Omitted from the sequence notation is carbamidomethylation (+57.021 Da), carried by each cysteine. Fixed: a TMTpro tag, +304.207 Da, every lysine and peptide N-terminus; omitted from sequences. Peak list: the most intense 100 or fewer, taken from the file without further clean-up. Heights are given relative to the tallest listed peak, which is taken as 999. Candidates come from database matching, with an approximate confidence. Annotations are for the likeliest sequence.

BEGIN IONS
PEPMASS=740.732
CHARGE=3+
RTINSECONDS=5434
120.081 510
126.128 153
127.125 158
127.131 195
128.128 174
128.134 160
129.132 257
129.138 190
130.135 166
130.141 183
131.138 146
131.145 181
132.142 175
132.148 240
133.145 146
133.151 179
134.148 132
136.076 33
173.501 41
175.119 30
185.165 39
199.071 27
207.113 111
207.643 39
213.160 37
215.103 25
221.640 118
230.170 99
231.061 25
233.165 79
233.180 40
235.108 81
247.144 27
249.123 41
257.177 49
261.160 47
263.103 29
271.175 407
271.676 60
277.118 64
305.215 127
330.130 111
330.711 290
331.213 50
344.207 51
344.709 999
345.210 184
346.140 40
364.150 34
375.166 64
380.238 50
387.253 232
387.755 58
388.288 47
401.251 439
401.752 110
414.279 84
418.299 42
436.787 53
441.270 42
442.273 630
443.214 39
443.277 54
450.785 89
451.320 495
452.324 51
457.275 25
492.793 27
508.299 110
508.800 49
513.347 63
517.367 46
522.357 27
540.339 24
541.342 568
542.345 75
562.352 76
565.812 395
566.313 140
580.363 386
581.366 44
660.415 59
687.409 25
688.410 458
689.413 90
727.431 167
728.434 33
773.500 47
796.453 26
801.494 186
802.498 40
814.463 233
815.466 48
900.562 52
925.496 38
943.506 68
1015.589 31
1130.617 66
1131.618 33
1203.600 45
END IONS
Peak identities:
y1 +K 451.320
y2 +E 580.363
y3 +F 727.431
y4 +S 814.463
y5 +E 943.506
b1 +H 442.273
b1 2+ 221.640
b2 +V 541.342
b2 2+ 271.175
b3 +F 688.410
b3 2+ 344.709
b4 +I 801.494
b4 2+ 401.251
b5 +V 900.562
b5 2+ 450.785
b6 +D 1015.589
b6 2+ 508.299
b7 +D 1130.617
b7 2+ 565.812
y2-H2O 562.352
y4-H2O 796.453
y5-H2O 925.496
a1 414.279
a2 513.347
a3 660.415
a4 773.500
internal IV-CO 185.165
internal SF-CO 207.113
internal IV 213.160
internal VD 215.103
internal DD 231.061
internal FI-CO 233.165
internal SF 235.108
internal VF 247.144
internal FE-CO 249.123
internal FI 261.160
internal DF 263.103
internal FE 277.118
internal VDD 330.130
internal FES-H2O 346.140
internal FES 364.150
internal IVDD 443.214
imm(F) 120.081
intact tag 305.215
reporter 126.128
reporter 127.125
reporter 127.131
reporter 128.128
reporter 128.134
reporter 129.132
reporter 129.138
reporter 130.135
reporter 130.141
reporter 131.138
reporter 131.145
reporter 132.142
reporter 132.148
reporter 133.145
reporter 133.151
reporter 134.148
b2 2+ isotope 271.676
b3 2+ isotope 345.210
b4 2+ isotope 401.752
b1 isotope 443.277
y1 isotope 452.324
b6 2+ isotope 508.800
b2 isotope 542.345
b7 2+ isotope 566.313
y2 isotope 581.366
b3 isotope 689.413
y3 isotope 728.434
b4 isotope 802.498
y4 isotope 815.466
b7 isotope 1131.618
Assignment: HVFIVDDFESFEK (0.99)
Mods: only the fixed ones; Elemental formula: C92[13C]14H156N18[15N]4O29; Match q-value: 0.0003; From protein: Collagen type XII alpha 1 chain (Col12a1, A0A0G2KAJ7); Protein positions: 2480-2492; Species: Rattus norvegicus; Order not fixed by the main ion series: none

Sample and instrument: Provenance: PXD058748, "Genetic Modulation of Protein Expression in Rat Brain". This sample is of Rattus norvegicus origin. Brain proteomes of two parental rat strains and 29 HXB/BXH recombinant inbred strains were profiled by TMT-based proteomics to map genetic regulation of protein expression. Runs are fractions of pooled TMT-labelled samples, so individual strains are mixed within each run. Enzymatic digestion was performed using trypsin. For these measurements the instrument was Orbitrap Fusion and fragmentation was done by HCD.